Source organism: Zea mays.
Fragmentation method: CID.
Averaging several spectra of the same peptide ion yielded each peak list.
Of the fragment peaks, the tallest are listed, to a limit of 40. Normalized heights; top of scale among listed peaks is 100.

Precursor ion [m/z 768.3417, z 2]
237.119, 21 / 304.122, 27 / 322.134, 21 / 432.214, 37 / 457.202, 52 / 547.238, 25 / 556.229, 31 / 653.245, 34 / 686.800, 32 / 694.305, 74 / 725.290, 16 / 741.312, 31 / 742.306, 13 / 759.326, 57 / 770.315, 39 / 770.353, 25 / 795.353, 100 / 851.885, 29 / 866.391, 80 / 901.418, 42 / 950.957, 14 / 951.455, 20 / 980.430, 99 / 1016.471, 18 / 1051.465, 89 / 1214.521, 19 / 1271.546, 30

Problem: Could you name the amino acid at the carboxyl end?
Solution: Arginine, R.

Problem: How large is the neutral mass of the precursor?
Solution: The neutral mass is 1534.669 Da, from (m/z − 1.00728) × 2.

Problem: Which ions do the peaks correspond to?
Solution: {"y6": 795.353, "y8": 980.430, "y9": 1051.465, "y7": 866.391, "y5": 694.305, "precursor-H2O++": 759.326, "y3": 432.214, "b6-NH3": 653.245, "y12++": 686.800, "b7": 741.312, "b5": 556.229, "y11": 1271.546, "b3-H2O": 304.122, "y4": 547.238, "b3": 322.134, "a2": 237.119, "y10": 1214.521, "b7 iso1": 742.306}

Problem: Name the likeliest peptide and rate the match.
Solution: YTGYANATFDQER (0.99)

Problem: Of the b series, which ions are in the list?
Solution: b3, b5 and b7.